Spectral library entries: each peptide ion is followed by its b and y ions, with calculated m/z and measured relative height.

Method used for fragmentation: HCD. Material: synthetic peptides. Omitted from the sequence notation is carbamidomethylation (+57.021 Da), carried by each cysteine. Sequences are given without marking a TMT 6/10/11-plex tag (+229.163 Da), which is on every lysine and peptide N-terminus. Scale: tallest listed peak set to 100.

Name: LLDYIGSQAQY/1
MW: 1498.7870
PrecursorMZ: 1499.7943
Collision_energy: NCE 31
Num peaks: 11
310.140 1 y2
343.254 22 b1
456.338 15 b2
571.365 100 b3
734.429 58 b4
847.513 35 b5
904.534 16 b6
991.566 16 b7
1119.625 14 b8
1190.662 8 b9
1318.720 4 b10

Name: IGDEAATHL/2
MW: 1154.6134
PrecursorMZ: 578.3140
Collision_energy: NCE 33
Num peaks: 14
269.161 93 y2
343.254 7 b1
370.208 19 y3
400.276 1 b2
441.246 5 y4
512.283 6 y5
512.767 45 b8(2+)
515.303 25 b3
641.325 6 y6
644.345 19 b4
715.382 31 b5
786.419 59 b6
813.374 3 y8
887.467 100 b7

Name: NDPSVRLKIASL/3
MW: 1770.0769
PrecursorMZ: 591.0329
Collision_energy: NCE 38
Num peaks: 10
132.102 1 y1
219.134 3 y2
344.213 6 b1
449.751 1 b6(2+)
459.240 100 b2
643.325 4 b4
656.929 64 y10(2+)
742.393 1 b5
760.513 1 y5
873.597 1 y6

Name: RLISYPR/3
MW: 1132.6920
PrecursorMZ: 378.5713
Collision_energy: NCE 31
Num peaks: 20
136.589 2 y2(2+)
175.119 32 y1
193.639 34 b1(2+)
218.121 1 y3(2+)
250.181 6 b2(2+)
261.637 1 y4(2+)
272.172 46 y2
306.723 5 b3(2+)
350.239 31 b4(2+)
386.271 4 b1
431.771 50 b5(2+)
435.235 21 y3
480.297 6 b6(2+)
499.355 3 b2
522.267 100 y4
612.439 1 b3
635.351 18 y5
699.471 7 b4
748.435 15 y6
862.535 3 b5

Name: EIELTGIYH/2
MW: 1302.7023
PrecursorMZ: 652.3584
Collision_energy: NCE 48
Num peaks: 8
156.077 100 y1
319.140 7 y2
359.213 52 b1
472.297 33 b2
601.339 86 b3
714.424 22 b4
815.471 12 b5
872.493 12 b6

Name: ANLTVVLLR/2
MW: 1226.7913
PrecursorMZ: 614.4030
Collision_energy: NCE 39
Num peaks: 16
175.119 100 y1
288.203 12 y2
301.207 29 b1
401.287 6 y3
415.250 22 b2
500.355 18 y4
528.334 17 b3
599.424 9 y5
629.382 44 b4
700.472 20 y6
728.450 98 b5
813.556 11 y7
827.519 80 b6
927.599 38 y8
940.603 37 b7
1053.687 15 b8

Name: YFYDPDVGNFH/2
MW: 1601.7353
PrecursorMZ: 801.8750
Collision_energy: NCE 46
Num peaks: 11
156.077 100 y1
303.145 11 y2
393.234 62 b1
417.188 1 y3
474.210 3 y4
540.302 45 b2
573.278 1 y5
703.365 17 b3
818.392 78 b4
915.445 1 b5
1030.472 23 b6

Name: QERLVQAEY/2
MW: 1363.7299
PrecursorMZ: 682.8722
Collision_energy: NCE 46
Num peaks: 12
182.081 61 y1
358.229 100 b1
378.732 16 b4(2+)
428.266 16 b5(2+)
487.271 94 b2
492.295 35 b6(2+)
527.814 10 b7(2+)
643.372 29 b3
756.457 13 b4
855.525 32 b5
878.473 19 y7
983.584 13 b6

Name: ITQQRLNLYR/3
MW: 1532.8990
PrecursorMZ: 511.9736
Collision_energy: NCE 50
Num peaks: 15
175.119 100 y1
338.182 19 y2
343.254 63 b1
428.764 16 b5(2+)
444.302 36 b2
451.266 11 y3
485.306 3 b6(2+)
542.327 9 b7(2+)
565.309 20 y4
572.361 23 b3
678.393 19 y5
680.401 2 b9(2+)
700.419 10 b4
856.520 1 b5
969.604 1 b6

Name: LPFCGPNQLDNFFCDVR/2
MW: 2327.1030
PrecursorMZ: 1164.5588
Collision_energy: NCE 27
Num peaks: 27
175.119 12 y1
274.187 80 y2
343.254 100 b1
389.214 3 y3
440.307 3 b2
549.245 4 y4
587.375 7 b3
696.313 5 y5
747.406 11 b4
804.428 5 b5
843.382 2 y6
871.375 4 y14(2+)
944.909 1 y15(2+)
957.425 39 y7
993.435 61 y16(2+)
1015.523 2 b7
1072.452 5 y8
1143.582 5 b8
1185.536 3 y9
1256.666 2 b9
1313.594 1 y10
1371.693 16 b10
1485.736 2 b11
1524.690 2 y12
1581.711 4 y13
1632.804 1 b12
1985.863 6 y16

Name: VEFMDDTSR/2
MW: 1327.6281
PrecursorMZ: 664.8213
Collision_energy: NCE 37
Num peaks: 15
175.119 50 y1
262.151 10 y2
329.239 32 b1
363.199 100 y3
458.281 47 b2
478.226 58 y4
593.253 5 y5
605.350 37 b3
724.293 6 y6
736.390 17 b4
851.417 36 b5
871.361 19 y7
966.444 53 b6
1000.404 19 y8
1067.492 5 b7

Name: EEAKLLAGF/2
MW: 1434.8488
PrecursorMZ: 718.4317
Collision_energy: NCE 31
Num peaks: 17
166.086 2 y1
223.108 2 y2
294.145 1 y3
359.213 12 b1
458.779 20 b4(2+)
488.255 13 b2
515.321 47 b5(2+)
559.292 5 b3
571.863 100 b6(2+)
607.381 95 b7(2+)
635.892 36 b8(2+)
877.571 5 y6
916.550 2 b4
948.608 9 y7
1029.635 3 b5
1077.651 8 y8
1142.719 1 b6

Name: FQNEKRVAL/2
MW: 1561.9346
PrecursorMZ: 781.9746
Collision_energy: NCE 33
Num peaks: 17
377.239 53 b1
408.287 37 y5(2+)
458.309 15 y4
472.808 4 y6(2+)
505.297 27 b2
529.830 10 y7(2+)
553.324 5 b5(2+)
593.859 14 y8(2+)
619.340 17 b3
631.375 94 b6(2+)
680.909 50 b7(2+)
716.427 100 b8(2+)
748.383 83 b4
815.566 97 y5
944.609 12 y6
1058.652 20 y7
1186.711 33 y8

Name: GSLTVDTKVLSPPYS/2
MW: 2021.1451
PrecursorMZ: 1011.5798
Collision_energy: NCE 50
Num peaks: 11
269.113 37 y2
287.192 46 b1
366.166 48 y3
374.224 100 b2
463.219 32 y4
487.308 67 b3
588.355 81 b4
630.882 16 b8(2+)
687.424 21 b5
802.451 85 b6
903.498 11 b7